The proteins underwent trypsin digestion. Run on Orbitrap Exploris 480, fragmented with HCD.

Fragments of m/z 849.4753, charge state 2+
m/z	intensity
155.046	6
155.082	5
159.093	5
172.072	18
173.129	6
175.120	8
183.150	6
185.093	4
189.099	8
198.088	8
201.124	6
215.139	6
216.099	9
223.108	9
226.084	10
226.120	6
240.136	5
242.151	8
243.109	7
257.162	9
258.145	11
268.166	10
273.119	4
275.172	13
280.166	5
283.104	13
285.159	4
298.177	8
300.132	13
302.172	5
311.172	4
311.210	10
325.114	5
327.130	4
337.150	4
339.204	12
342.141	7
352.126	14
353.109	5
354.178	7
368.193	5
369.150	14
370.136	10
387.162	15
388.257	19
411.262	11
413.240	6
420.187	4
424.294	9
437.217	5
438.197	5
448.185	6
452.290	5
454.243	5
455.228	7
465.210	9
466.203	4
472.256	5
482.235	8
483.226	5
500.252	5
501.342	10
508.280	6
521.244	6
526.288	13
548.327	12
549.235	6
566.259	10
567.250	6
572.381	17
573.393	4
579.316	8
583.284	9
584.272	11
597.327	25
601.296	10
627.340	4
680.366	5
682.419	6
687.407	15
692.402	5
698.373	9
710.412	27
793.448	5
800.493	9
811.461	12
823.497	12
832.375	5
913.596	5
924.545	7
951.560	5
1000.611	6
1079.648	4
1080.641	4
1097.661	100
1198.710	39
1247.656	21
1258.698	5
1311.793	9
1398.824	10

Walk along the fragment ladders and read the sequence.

The neutral mass of the precursor (m/z 849.4753, 2+) is 1696.936 Da.

From the C-terminus, the y series, with water plus one proton (19.018) as its origin:
y2 275.172: +256.154 = possibly K + Q
y3 388.257: +113.085 = L/I
y4 501.342: +113.085 = L/I
y5 572.381: +71.039 = A
y6 687.407: +115.026 = D
y7 800.493: +113.086 = L/I
y9 1000.611: +200.118 = possibly L/I + S, or T + V
y10 1097.661: +97.050 = P
y11 1198.710: +101.049 = T
y12 1311.793: +113.083 = L/I
y13 1398.824: +87.031 = S
Gap between the last y ion and the whole peptide (MH+): 299.12 = unidentified residues

b series, read from the N-terminus, beginning at a proton (1.007):
b2 172.072: +171.065 = possibly G + N
b3 300.132: +128.060 = Q
b4 387.162: +87.030 = S
b5 500.252: +113.090 = L/I
b6 601.296: +101.044 = T

Combined: (171.065 Da)QSLTP(200.118 Da)LDALL(256.154 Da). These steps give only the mass of each gap. Any L could be I.

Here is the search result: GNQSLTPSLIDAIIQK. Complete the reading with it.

GN accounts for the 171.065 gap (calc. 171.064).
SL accounts for the 200.118 gap (calc. 200.116).
QK accounts for the 256.154 gap (calc. 256.154).
The whole peptide comes to 1696.936 Da, against 1696.936 measured.

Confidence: 99%
Labelled peaks:
275.172	y2
388.257	y3
501.342	y4
572.381	y5
687.407	y6
800.493	y7
1000.611	y9
1097.661	y10
1198.710	y11
1311.793	y12
1398.824	y13
172.072	b2
300.132	b3
387.162	b4
500.252	b5
601.296	b6
257.162	y2-H2O
258.145	y2-NH3
1079.648	y10-H2O
1080.641	y10-NH3
155.046	b2-NH3
283.104	b3-NH3
369.150	b4-H2O
370.136	b4-NH3
482.235	b5-H2O
483.226	b5-NH3
583.284	b6-H2O
584.272	b6-NH3
472.256	a5
173.129	internal SL-CO
185.093	internal PS
198.088	internal QS-H2O
201.124	internal SL
215.139	internal LT
216.099	internal QS
242.151	internal IQ
243.109	internal NQ
280.166	internal PSL-H2O
298.177	internal PSL
302.172	internal SLT
411.262	internal PSLI
413.240	internal LIDA
526.288	internal PSLID
597.327	internal PSLIDA